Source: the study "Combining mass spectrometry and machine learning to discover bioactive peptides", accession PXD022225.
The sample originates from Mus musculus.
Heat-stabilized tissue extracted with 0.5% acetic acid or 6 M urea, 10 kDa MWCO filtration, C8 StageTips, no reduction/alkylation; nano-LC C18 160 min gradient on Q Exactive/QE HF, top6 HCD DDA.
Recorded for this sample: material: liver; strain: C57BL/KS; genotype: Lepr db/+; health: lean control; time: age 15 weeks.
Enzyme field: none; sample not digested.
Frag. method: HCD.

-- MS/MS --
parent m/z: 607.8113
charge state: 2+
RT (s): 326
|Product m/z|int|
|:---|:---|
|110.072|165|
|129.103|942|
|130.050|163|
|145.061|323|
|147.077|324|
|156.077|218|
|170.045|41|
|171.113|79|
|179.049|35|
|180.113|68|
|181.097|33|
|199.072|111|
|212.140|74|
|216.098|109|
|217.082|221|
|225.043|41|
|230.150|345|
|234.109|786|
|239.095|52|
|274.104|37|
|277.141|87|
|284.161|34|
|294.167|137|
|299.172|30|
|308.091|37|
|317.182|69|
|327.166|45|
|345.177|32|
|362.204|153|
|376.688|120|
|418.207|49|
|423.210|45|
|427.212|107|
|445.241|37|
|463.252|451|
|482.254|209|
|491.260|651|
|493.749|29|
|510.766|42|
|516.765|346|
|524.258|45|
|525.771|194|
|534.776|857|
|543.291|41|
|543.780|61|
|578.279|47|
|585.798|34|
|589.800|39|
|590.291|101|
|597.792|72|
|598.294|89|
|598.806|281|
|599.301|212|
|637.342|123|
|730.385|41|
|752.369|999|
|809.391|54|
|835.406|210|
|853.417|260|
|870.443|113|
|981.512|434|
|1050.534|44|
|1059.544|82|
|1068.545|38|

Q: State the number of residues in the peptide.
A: Number of residues: 10.

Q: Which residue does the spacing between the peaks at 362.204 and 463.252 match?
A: The residue matching the gap of 101.048 is threonine (T), residue mass 101.048.

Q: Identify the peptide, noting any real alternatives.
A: {"HRETLDTKSQ": "99%"}

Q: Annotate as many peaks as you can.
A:
- y1, 147.077
- y2, 234.109
- y3, 362.204
- y4, 463.252
- y5, 578.279
- b2, 294.167
- b3, 423.210
- b4, 524.258
- b5, 637.342
- b6, 752.369
- b6^2+, 376.688
- b7, 853.417
- b7^2+, 427.212
- b8, 981.512
- b8^2+, 491.260
- b9, 1068.545
- b9^2+, 534.776
- y1-NH3, 130.050
- y2-H2O, 216.098
- y2-NH3, 217.082
- y3-NH3, 345.177
- y4-H2O, 445.241
- y9-H2O, 1059.544
- b2-NH3, 277.141
- b7-H2O, 835.406
- b7-H2O^2+, 418.207
- b8-H2O^2+, 482.254
- b9-H2O, 1050.534
- b9-H2O^2+, 525.771
- p-H2O^2+, 598.806
- p-NH3^2+, 599.301
- internal-TK-H2O, 212.140
- internal-TK, 230.150
- internal-TKS-H2O, 299.172
- internal-TKS, 317.182
- Imm-H, 110.072

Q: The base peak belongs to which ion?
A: The m/z 752.369 peak is b6, meaning the first 6 residues (HRETLD), charge 1+.

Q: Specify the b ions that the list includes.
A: b2, b3, b4, b5, b6, b7, b8 and b9.